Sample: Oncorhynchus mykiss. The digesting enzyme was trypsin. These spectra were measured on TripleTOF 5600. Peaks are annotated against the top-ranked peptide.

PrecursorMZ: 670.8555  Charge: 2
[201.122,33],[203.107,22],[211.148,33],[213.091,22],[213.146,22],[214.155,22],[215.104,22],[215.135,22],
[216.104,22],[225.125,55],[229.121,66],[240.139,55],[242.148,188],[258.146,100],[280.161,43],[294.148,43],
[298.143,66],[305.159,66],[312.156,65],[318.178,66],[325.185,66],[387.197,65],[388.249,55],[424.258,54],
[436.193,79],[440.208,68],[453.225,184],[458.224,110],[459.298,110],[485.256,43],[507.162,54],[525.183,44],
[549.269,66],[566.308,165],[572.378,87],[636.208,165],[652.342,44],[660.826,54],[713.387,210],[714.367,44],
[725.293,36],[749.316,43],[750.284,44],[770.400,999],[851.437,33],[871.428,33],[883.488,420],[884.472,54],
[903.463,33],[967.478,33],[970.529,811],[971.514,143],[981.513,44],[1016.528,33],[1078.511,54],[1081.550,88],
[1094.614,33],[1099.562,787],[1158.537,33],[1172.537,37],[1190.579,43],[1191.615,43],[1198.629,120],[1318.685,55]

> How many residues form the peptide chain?
Number of residues: 12.

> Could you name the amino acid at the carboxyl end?
Arginine, i.e. R.

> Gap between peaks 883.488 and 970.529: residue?
The gap equals 87.041 and corresponds to serine (S), which has a residue mass of 87.032.

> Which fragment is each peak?
- 453.225: y3 +MFR
- 566.308: y4 +I
- 713.387: y5 +F
- 770.400: y6 +G
- 883.488: y7 +I
- 970.529: y8 +S
- 1099.562: y9 +E
- 1198.629: y10 +V
- 242.148: b3 +AAV
- 458.224: b5 +ES
- 305.159: y2-NH3
- 436.193: y3-NH3
- 1081.550: y9-H2O
- 440.208: b5-H2O
- 214.155: a3
- 201.122: internal SI
- 258.146: internal SIG
- 318.178: internal IGF

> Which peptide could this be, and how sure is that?
AAVESIGFIMFR (confidence 99%)

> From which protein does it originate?
26S proteasome non-ATPase regulatory subunit 1 (psmd1, A0A8K9XDN8), residues 618 to 629; the same sequence is also encoded elsewhere (other genes: 3).

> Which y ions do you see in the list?
y3, y4, y5, y6, y7, y8, y9 and y10.

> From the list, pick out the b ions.
b3 and b5.

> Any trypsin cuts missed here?
None were missed.